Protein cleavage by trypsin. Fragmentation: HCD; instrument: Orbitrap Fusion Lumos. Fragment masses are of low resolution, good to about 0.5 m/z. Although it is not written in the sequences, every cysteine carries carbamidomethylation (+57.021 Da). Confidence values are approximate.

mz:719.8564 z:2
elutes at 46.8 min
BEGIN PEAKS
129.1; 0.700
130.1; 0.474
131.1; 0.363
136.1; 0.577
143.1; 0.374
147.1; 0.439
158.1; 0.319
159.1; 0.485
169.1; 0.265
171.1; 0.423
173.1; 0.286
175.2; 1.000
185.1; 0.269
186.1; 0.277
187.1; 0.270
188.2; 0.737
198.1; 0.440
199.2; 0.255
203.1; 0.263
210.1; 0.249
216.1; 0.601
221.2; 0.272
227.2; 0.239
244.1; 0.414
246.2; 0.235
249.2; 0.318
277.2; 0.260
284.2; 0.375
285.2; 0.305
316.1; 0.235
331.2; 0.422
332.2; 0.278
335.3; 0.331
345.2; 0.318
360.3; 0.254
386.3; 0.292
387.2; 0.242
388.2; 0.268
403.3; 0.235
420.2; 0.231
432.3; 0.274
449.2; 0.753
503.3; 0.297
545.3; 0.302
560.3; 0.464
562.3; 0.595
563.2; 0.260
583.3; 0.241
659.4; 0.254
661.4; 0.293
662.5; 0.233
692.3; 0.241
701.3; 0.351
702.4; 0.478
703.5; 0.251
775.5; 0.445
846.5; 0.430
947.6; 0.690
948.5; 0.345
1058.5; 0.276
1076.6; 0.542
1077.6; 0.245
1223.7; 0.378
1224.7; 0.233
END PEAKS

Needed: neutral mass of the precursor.
1437.698 Da, from (m/z − 1.00728) × 2.

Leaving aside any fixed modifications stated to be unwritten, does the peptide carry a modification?
Modifications to report: none.

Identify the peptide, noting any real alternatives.
1. NTFETANVINGMK (99%)

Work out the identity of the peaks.
129.1: y1-H2O, 147.1: y1, 188.2: a2, 198.1: b2-H2O, 216.1: b2, 331.2: y6 2+, 335.3: y3, 345.2: b3-H2O, 388.2: y7 2+, 432.3: y4-NH3, 449.2: y4, 562.3: y5, 563.2: y5 isotope, 661.4: y6, 775.5: y7, 846.5: y8, 947.6: y9, 948.5: y9 isotope, 1058.5: y10-H2O, 1076.6: y10, 1077.6: y10 isotope, 1223.7: y11, 1224.7: y11 isotope

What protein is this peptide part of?
60S ribosomal protein L17, putative (Tb10.61.2090, Q385T6), residues 28 to 40.

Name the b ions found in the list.
b2.